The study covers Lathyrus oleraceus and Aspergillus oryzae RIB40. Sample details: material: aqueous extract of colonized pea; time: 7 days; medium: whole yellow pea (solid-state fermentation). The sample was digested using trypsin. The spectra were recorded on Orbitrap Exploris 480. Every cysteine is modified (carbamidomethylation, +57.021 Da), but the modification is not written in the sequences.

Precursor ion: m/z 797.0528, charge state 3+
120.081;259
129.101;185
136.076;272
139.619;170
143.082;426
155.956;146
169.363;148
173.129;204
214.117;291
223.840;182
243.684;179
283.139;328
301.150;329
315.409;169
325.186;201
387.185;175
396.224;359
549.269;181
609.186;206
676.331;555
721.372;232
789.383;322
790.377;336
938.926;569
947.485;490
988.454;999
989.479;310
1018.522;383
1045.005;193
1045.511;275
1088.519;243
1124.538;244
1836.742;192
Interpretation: no reliable match